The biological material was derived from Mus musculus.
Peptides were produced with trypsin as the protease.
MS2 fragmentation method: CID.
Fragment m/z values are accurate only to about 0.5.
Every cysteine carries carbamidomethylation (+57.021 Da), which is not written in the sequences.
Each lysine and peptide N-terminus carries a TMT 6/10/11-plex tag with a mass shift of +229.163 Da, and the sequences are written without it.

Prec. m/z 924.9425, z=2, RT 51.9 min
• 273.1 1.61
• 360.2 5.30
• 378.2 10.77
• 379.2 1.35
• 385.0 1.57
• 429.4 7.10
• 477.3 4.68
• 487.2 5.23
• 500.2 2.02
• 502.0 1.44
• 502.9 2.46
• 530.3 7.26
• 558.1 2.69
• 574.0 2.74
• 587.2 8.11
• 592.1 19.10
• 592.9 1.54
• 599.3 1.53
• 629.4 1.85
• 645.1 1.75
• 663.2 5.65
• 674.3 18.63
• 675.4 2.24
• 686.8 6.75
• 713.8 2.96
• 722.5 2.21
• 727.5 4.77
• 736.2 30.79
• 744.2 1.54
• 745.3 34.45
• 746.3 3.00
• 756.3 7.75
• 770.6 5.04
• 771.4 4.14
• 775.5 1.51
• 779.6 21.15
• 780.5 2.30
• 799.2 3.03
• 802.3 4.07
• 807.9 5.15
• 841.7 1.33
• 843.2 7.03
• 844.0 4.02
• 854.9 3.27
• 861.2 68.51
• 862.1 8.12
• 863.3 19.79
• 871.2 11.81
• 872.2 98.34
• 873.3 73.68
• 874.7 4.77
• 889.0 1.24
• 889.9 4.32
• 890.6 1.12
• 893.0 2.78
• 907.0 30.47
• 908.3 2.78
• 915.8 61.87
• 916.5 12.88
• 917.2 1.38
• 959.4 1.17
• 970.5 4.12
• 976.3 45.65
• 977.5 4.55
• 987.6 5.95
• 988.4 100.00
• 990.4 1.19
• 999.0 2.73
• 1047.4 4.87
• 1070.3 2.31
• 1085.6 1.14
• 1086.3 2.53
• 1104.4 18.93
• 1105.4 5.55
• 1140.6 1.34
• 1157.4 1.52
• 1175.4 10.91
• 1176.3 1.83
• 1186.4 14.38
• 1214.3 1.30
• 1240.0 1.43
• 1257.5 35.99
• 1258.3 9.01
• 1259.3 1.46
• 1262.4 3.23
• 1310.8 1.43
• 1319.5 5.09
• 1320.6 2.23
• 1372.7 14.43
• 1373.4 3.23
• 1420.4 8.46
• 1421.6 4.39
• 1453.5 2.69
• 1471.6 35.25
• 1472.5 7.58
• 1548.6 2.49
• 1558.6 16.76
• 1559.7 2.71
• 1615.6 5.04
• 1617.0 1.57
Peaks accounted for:
378.2 → y4
592.1 → y6
663.2 → y7
861.2 → y9
976.3 → y10
1047.4 → y11
1104.4 → y12
1175.4 → y13
1262.4 → y14
1319.5 → y15
1420.4 → y16
1548.6 → y17
530.3 → b3
587.2 → b4
674.3 → b5
745.3 → b6
802.3 → b7
988.4 → b9
1186.4 → b11
1257.5 → b12
1372.7 → b13
1471.6 → b14
1558.6 → b15
1615.6 → b16
843.2 → y9-18
1086.3 → y12-18
1157.4 → y13-18
970.5 → b9-18
915.8 → precursor-18(2+)
379.2 → y4 isotope
675.4 → b5 isotope
746.3 → b6 isotope
844.0 → y9-18 isotope
862.1 → y9 isotope
977.5 → y10 isotope
1105.4 → y12 isotope
1176.3 → y13 isotope
1258.3 → b12 isotope
1320.6 → y15 isotope
1472.5 → b14 isotope
1559.7 → b15 isotope
Best match: AQTGSAGADPTADVSGQS - 99%
Mods: only the fixed ones
Chemical formula: C71[13C]4H122N21[15N]O32
Theoretical neutral mass: 1847.8700 Da
Precursor mass error: +0.2 ppm
Share of listed intensity explained: 58%
Organism: Mus musculus
Measured neutral mass: 1847.870 Da